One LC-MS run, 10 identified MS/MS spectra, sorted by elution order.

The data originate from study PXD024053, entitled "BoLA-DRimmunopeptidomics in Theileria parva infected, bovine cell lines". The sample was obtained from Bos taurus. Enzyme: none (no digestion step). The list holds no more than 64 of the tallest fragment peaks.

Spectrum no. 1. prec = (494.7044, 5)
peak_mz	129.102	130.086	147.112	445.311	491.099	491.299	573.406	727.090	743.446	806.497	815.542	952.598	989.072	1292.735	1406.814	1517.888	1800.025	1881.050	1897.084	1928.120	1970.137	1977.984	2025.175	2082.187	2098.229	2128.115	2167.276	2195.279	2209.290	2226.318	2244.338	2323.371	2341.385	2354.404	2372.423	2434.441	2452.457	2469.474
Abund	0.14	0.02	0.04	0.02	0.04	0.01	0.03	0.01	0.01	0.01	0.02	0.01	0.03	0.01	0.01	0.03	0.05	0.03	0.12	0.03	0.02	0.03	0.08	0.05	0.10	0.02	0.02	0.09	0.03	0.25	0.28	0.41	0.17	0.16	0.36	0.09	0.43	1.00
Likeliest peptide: PKFLRNMRFAKKHNKKGLKK
How sure: 90%
Modified residues: none | Precursor mass error: +2.6 ppm | Organism: Bos taurus
Labelled peaks:
- y1-H2O+, 129.102
- y1-NH3+, 130.086
- y1+, 147.112
- y4+, 445.311
- precursor-H2O^5, 491.099
- precursor-NH3^5, 491.299
- y5+, 573.406
- y7+, 815.542
- y8+, 952.598
- b12+, 1517.888
- b15+, 1897.084
- b16+, 2025.175
- b17+, 2082.187
- a18+, 2167.276
- b18+, 2195.279
- y18+, 2244.338
- b19+, 2323.371
- y19+, 2372.423
- precursor+, 2469.474

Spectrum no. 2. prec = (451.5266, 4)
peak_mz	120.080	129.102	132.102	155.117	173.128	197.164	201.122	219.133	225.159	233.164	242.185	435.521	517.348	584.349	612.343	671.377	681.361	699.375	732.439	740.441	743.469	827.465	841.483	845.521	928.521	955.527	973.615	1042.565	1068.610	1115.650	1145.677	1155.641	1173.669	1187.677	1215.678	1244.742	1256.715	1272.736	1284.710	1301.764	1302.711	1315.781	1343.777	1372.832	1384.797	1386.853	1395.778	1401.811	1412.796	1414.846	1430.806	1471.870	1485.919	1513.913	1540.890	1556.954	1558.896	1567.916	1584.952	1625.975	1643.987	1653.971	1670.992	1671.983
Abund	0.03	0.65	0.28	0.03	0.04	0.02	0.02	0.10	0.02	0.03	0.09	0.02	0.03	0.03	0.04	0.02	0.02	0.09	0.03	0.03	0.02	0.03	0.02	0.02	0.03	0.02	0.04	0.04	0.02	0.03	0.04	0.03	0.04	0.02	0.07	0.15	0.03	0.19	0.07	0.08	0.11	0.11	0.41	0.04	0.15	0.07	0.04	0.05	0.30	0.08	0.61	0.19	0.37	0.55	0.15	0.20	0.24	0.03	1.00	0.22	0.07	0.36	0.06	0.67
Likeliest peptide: LKKFLNTKDGRLVASL
How sure: 99%
Modified residues: none | Precursor mass error: -0.3 ppm | Organism: Bos taurus
Labelled peaks:
- immonium F, 120.080
- y1+, 132.102
- y2-H2O+, 201.122
- y2+, 219.133
- b2-NH3+, 225.159
- b2+, 242.185
- b4+, 517.348
- b7+, 845.521
- b8+, 973.615
- y11-H2O+, 1155.641
- b11+, 1301.764
- a12+, 1386.853
- b12+, 1414.846
- a13+, 1485.919
- b13+, 1513.913
- a14+, 1556.954
- b14-NH3+, 1567.916
- b14+, 1584.952
- a15+, 1643.987
- b15-H2O+, 1653.971
- b15+, 1671.983

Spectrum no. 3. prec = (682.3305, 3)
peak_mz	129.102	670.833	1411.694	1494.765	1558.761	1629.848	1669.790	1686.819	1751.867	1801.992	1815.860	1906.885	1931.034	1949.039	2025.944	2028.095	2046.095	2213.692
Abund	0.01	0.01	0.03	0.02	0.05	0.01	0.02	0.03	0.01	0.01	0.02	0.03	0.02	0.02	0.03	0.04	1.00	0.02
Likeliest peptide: AGTEQFASM[Oxidation]RDLYIKNGQ
How sure: 90%
Modified residues: oxidation on M9 | Precursor mass error: +0.6 ppm
Labelled peaks:
- y11++, 670.833
- y12+, 1411.694
- y13-CH4SO+, 1494.765
- y13+, 1558.761
- y14-NH3+, 1669.790
- y14+, 1686.819
- y15-CH4SO+, 1751.867
- y15+, 1815.860

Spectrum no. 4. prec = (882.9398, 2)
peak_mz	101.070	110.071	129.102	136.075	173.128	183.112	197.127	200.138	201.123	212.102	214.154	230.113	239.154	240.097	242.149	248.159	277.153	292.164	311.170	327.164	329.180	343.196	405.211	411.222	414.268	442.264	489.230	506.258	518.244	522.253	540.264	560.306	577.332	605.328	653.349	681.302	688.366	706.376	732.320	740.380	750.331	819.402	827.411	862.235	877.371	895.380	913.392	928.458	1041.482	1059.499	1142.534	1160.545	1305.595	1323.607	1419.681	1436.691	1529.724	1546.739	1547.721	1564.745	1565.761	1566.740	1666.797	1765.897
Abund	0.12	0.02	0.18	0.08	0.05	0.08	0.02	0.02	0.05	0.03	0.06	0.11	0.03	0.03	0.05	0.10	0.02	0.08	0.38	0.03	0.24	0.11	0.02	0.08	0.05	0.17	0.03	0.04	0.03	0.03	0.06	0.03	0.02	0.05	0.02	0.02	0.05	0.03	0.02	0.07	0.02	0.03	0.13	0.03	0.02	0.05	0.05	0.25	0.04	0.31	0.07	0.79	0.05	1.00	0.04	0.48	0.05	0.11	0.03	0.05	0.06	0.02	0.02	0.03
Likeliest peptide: VTQLYTMTSSLEYKT
How sure: 99%
Modified residues: none | Precursor mass error: -0.1 ppm | Organism: Bos taurus
Labelled peaks:
- immonium Q, 101.070
- immonium Y, 136.075
- a2+, 173.128
- b2-H2O+, 183.112
- b2+, 201.123
- internal TQ-H2O, 212.102
- internal QL-CO, 214.154
- internal TQ, 230.113
- internal QL, 242.149
- y2+, 248.159
- internal LY, 277.153
- internal YK, 292.164
- b3-H2O+, 311.170
- b3+, 329.180
- internal TQL, 343.196
- internal QLY, 405.211
- y3+, 411.222
- a4+, 414.268
- b4+, 442.264
- internal TQLY, 506.258
- y4-H2O+, 522.253
- y4+, 540.264
- a5+, 577.332
- b5+, 605.328
- y5+, 653.349
- b6-H2O+, 688.366
- b6+, 706.376
- y6+, 740.380
- b7-H2O+, 819.402
- y7+, 827.411
- y8+, 928.458
- y9-H2O+, 1041.482
- y9+, 1059.499
- y10-H2O+, 1142.534
- y10+, 1160.545
- y11-H2O+, 1305.595
- y11+, 1323.607
- y12+, 1436.691
- y13-H2O+, 1546.739
- y13-NH3+, 1547.721
- y13+, 1564.745
- y13+ isotope, 1565.761

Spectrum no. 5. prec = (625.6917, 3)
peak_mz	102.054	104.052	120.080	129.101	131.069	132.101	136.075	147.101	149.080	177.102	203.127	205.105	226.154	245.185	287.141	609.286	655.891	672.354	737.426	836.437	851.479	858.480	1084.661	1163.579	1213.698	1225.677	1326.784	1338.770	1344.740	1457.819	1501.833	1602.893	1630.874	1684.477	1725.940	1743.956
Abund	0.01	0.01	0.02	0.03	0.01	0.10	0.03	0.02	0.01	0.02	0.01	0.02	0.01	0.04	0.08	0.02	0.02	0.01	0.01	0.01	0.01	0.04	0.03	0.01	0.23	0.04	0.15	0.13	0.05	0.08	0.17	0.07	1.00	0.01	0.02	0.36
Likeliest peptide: [Acetyl]-MLMPKKNRIAIYELL
How sure: 90%
Modified residues: acetylation on the N-terminus | Precursor mass error: +0.6 ppm | Organism: Bos taurus
Labelled peaks:
- immonium E, 102.054
- immonium M, 104.052
- y1+, 132.101
- immonium Y, 136.075
- internal PK, 226.154
- y2+, 245.185
- b2+, 287.141
- b10+, 1225.677
- b11+, 1338.770
- b12+, 1501.833
- b13+, 1630.874
- b14-H2O+, 1725.940
- b14+, 1743.956

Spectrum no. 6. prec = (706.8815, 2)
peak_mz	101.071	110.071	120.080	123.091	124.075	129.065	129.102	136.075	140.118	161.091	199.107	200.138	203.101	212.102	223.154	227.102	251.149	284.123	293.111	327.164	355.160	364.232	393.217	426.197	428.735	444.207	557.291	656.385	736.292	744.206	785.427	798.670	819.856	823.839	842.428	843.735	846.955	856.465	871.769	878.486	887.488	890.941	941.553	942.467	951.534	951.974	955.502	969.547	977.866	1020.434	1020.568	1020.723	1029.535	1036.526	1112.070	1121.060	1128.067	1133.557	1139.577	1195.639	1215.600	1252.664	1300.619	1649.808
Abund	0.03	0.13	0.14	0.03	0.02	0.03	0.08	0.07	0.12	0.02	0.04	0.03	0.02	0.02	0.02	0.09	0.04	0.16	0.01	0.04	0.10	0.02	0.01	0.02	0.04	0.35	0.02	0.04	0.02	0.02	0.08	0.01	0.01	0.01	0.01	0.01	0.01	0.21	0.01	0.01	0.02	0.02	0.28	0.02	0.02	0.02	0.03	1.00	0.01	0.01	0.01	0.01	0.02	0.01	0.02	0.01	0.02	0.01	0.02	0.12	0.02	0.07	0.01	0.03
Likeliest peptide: RWSLLEALPEGAA
How sure: 99%
Modified residues: none | Precursor mass error: +1.8 ppm | Organism: Bos taurus
Labelled peaks:
- internal GA-CO, 101.071
- internal GA, 129.065
- y2+, 161.091
- internal PE-CO, 199.107
- internal PE, 227.102
- internal PEG, 284.123
- internal PEGA, 355.160
- b6++, 393.217
- y5-H2O+, 426.197
- b7++, 428.735
- y5+, 444.207
- y6+, 557.291
- b5+, 656.385
- b6+, 785.427
- b7+, 856.465
- a8+, 941.553
- b8-H2O+, 951.534
- b8+, 969.547
- b10+, 1195.639
- b11+, 1252.664

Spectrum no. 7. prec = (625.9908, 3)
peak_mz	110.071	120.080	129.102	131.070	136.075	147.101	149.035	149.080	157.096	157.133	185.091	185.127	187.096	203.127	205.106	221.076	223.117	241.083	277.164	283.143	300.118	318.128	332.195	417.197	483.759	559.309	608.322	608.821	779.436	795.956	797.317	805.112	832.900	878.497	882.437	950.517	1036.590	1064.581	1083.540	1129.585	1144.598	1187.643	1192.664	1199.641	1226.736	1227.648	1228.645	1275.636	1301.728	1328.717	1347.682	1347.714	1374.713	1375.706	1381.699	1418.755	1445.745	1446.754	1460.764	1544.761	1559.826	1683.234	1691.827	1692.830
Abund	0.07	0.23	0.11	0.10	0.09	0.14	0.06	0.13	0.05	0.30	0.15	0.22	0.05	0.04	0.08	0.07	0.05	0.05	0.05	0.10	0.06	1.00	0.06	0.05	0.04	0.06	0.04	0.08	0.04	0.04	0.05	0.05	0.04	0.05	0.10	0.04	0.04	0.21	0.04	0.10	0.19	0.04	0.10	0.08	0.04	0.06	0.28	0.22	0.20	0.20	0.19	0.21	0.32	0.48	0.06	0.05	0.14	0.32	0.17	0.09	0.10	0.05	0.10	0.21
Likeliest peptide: LAFYWILRAGHMVPSD
How sure: 90%
Modified residues: none | Precursor mass error: +0.2 ppm | Organism: Bos taurus
Labelled peaks:
- immonium H, 110.071
- immonium F, 120.080
- immonium Y, 136.075
- a2+, 157.133
- b2+, 185.127
- y2+, 221.076
- y3-H2O+, 300.118
- y3+, 318.128
- b3+, 332.195
- y4+, 417.197
- b9-NH3++, 559.309
- b11+, 1328.717
- y12+, 1381.699
- y13+, 1544.761
- y14+, 1691.827

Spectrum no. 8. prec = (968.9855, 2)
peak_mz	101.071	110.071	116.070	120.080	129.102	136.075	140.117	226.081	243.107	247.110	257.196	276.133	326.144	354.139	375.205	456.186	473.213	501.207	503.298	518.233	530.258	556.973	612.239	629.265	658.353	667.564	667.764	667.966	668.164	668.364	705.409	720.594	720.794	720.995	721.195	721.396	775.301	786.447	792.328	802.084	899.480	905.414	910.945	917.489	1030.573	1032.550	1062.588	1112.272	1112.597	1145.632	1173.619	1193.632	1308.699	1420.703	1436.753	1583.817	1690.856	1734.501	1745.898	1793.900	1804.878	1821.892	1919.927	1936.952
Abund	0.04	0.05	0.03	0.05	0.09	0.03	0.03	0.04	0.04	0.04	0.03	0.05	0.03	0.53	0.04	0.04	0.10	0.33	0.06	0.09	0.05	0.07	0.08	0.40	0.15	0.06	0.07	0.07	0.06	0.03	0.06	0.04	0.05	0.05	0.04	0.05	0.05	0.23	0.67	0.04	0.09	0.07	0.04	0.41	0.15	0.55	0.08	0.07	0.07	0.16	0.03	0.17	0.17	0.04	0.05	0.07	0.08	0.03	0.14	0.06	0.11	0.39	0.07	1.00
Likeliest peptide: [Gln->pyro-Glu]-QNQFQYLPDGFLKKMP
How sure: 99%
Modified residues: cyclisation to pyroglutamate on the N-terminus | Precursor mass error: +0.6 ppm | Organism: Bos taurus
Labelled peaks:
- immonium Q, 101.071
- y1+, 116.070
- immonium F, 120.080
- immonium Y, 136.075
- b2+, 226.081
- internal NQ, 243.107
- y2+, 247.110
- internal KK, 257.196
- internal QF, 276.133
- a3+, 326.144
- b3+, 354.139
- y3+, 375.205
- a4+, 473.213
- b4+, 501.207
- y4+, 503.298
- internal NQFQ, 518.233
- internal PDGFL, 530.258
- b5-NH3+, 612.239
- b5+, 629.265
- internal PDGFLK, 658.353
- b6-NH3+, 775.301
- b6+, 792.328
- b7+, 905.414
- y8-H2O+, 917.489
- y9+, 1032.550
- y10+, 1145.632
- y11+, 1308.699
- y12+, 1436.753
- y13+, 1583.817
- b14+, 1690.856
- a15+, 1793.900
- b15-NH3+, 1804.878
- b15+, 1821.892
- precursor+, 1936.952

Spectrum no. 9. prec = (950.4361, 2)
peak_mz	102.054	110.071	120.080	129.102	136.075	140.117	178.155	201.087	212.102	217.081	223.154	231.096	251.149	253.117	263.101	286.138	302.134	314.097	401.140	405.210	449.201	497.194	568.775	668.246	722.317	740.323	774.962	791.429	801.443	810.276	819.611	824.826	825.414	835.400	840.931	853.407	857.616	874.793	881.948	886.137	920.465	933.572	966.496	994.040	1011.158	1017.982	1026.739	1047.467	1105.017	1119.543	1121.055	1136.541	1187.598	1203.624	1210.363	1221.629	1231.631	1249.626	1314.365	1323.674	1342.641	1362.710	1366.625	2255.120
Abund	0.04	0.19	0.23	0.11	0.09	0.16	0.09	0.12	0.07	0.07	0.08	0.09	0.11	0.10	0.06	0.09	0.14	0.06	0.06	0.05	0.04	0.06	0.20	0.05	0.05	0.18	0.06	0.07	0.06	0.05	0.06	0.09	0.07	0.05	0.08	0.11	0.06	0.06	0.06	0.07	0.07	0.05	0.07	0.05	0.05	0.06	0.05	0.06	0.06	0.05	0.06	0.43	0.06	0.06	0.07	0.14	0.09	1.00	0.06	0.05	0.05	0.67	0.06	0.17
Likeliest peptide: TEAFQYIIDNNGIDSEA
How sure: 90%
Modified residues: none | Precursor mass error: +2.2 ppm | Organism: Bos taurus
Labelled peaks:
- immonium E, 102.054
- immonium F, 120.080
- immonium Y, 136.075
- y2-H2O+, 201.087
- b2+, 231.096
- b3+, 302.134
- b4+, 449.201
- b6-H2O+, 722.317
- b6+, 740.323
- a7+, 825.414
- b7-H2O+, 835.400
- b7+, 853.407
- b8+, 966.496
- b12+, 1366.625
Probably co-isolated: IADTYKVETDIIVADFS [z=2] - y2+ 253.117, b7+ 791.429, b8+ 920.465, b10+ 1136.541, b11+ 1249.626, b12+ 1362.710

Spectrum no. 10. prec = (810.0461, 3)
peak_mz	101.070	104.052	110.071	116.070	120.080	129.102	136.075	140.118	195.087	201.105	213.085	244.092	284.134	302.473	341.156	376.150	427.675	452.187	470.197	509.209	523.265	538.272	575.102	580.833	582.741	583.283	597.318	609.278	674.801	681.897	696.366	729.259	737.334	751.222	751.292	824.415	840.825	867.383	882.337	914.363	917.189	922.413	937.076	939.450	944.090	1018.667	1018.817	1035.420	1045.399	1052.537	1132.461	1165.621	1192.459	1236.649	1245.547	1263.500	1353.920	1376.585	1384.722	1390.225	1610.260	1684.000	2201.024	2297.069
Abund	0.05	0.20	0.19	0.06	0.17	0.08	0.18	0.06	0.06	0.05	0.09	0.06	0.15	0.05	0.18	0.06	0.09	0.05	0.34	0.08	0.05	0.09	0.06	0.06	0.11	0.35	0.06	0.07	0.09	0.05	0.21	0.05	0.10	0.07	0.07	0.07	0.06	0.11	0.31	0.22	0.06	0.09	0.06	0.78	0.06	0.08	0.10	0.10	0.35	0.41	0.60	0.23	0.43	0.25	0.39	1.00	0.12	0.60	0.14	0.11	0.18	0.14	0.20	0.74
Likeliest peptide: MPDEANSHYFALIDQLIEGHQ
How sure: 99%
Modified residues: none | Precursor mass error: -0.0 ppm | Organism: Bos taurus
Labelled peaks:
- immonium Q, 101.070
- immonium M, 104.052
- immonium H, 110.071
- immonium F, 120.080
- immonium Y, 136.075
- internal GH, 195.087
- a2+, 201.105
- internal PD, 213.085
- internal DQ, 244.092
- y2+, 284.134
- y3+, 341.156
- y4-H2O+, 452.187
- y4+, 470.197
- y5+, 583.283
- y6+, 696.366
- y7+, 824.415
- b8+, 882.337
- y8-NH3+, 922.413
- y8+, 939.450
- b9+, 1045.399
- y9+, 1052.537
- y10+, 1165.621
- b10+, 1192.459
- y11+, 1236.649
- b11+, 1263.500
- b12+, 1376.585
- y20+, 2297.069